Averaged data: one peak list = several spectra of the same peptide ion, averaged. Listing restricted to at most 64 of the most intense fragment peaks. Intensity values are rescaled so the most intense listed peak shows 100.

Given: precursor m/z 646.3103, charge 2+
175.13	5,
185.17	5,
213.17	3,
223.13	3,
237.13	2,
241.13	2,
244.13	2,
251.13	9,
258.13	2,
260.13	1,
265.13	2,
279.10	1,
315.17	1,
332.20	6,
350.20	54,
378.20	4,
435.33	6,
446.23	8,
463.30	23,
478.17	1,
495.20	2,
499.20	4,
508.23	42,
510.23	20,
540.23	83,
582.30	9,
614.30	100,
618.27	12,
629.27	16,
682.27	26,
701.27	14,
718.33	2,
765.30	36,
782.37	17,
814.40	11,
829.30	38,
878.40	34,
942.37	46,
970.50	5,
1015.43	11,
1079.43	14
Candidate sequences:
* LVHLM(ox)GDSTM(ox)R | 99%
Modified residues: oxidation on M5 and oxidation on M10
Formula: C52H90N16O18S2
Calculated monoisotopic mass: 1290.6060 Da
Explained intensity: 54%
Protein: NXPE family member 4 (Nxpe4, Q5XI89)
Protein positions: 343-353
Organism: Rattus norvegicus
Assignments: 540.23 (y9 2+) | 350.20 (b3) | 942.37 (y8) | 829.30 (y7) | 682.27 (y6) | 463.30 (b4) | 510.23 (y4) | 782.37 (b7) | 1079.43 (y9) | 582.30 (a5) | 446.23 (b4-NH3) | 332.20 (b3-H2O) | 435.33 (a4) | 970.50 (b9) | 175.13 (y1) | 185.17 (a2) | 213.17 (b2)

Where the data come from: The sample was prepared from Rattus norvegicus. These are CID spectra. Low-resolution MS/MS; allow 0.5 m/z on fragment masses.